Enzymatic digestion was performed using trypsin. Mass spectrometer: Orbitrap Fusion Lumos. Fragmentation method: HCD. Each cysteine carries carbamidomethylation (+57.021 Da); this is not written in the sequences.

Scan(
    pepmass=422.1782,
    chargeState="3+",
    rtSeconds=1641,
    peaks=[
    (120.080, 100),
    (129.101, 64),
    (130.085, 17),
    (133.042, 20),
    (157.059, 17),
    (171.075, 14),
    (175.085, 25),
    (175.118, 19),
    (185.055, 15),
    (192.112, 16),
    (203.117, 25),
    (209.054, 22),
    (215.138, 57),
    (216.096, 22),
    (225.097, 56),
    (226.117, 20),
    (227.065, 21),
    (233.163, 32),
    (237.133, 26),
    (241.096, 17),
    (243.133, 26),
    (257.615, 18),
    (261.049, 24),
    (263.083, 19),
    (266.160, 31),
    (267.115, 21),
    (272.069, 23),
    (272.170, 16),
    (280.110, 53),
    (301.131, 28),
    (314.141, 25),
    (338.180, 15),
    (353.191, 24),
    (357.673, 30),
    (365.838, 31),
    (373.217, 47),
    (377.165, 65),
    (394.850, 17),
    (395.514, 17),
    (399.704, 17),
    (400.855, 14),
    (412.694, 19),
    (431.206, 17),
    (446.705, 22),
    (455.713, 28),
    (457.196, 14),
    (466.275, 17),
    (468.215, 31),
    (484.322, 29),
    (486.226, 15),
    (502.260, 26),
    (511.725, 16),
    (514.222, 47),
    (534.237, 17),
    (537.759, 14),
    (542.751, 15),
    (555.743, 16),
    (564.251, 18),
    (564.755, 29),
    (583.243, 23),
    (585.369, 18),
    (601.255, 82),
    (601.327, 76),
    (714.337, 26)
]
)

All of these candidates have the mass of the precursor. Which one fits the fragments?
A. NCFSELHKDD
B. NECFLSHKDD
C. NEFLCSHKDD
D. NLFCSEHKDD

Select B (NECFLSHKDD).

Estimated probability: 0.99
Ions assigned: 377.165 y3, 514.222 y4, 257.615 y4++, 601.255 y5, 301.131 y5++, 714.337 y6, 357.673 y6++, 431.206 y7++, 583.243 y5-H2O, 227.065 b2-NH3, 216.096 a2, 338.180 internal-LSH, 353.191 internal-SHK, 466.275 internal-LSHK, 468.215 internal-SHKD, 120.080 F immonium, 133.042 C(cam) immonium